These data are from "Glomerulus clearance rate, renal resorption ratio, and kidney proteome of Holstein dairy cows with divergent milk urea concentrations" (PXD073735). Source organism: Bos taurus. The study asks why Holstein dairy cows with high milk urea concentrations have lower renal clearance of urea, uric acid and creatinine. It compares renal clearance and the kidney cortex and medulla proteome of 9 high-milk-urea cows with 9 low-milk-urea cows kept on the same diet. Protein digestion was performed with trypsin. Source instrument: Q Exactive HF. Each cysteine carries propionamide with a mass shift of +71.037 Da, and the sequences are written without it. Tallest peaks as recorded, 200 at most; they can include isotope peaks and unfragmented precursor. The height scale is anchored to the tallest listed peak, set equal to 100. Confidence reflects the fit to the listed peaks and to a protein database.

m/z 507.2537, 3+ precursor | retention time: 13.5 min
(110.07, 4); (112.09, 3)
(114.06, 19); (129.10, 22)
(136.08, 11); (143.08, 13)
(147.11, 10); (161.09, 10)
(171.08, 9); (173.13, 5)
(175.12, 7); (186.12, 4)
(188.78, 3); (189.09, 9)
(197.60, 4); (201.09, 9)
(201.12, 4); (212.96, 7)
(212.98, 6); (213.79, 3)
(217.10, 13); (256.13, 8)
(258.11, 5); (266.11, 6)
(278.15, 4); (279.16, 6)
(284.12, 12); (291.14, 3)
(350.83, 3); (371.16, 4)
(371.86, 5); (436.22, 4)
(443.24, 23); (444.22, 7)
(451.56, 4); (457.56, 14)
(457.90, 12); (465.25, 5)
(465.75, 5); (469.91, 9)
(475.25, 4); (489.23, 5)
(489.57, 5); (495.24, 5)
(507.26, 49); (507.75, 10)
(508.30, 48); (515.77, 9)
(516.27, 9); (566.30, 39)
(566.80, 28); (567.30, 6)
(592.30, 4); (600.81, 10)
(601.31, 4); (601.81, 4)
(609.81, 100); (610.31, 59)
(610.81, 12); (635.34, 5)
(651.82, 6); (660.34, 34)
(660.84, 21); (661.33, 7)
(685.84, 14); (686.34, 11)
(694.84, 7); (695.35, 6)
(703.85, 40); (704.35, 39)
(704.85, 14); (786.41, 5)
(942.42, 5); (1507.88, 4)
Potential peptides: {"(+42.01)-ASTSTTIRSHSSSR": "99%"}
Calculated mass: 1518.7386 Da; Precursor error: +0.4 ppm; Matched intensity: 59%; Cleavages seen: 8 of 13
Peak labels: 110.07 is imm(H), 112.09 is imm(R-NH3), 114.06 is b1, 161.09 is internal ST-CO, 171.08 is internal ST-H2O, 175.12 is y1, 189.09 is internal ST, 201.09 is b2, 284.12 is b3-H2O, 371.16 is b4-H2O, 436.22 is y4, 465.25 is y8++, 465.75 is y8++ iso1, 515.77 is y9++, 516.27 is y9++ iso1, 566.30 is y10++, 566.80 is y10++ iso1, 567.30 is y10++ iso2, 600.81 is y11-H2O++, 601.31 is y11-H2O++ iso1, 601.81 is y11-H2O++ iso2, 609.81 is y11++, 610.31 is y11++ iso1, 610.81 is y11++ iso2, 651.82 is y12-NH3++, 660.34 is y12++, 660.84 is y12++ iso1, 661.33 is y12++ iso2, 694.84 is y13-H2O++, 695.35 is y13-H2O++ iso1, 703.85 is y13++, 704.35 is y13++ iso1, 704.85 is y13++ iso2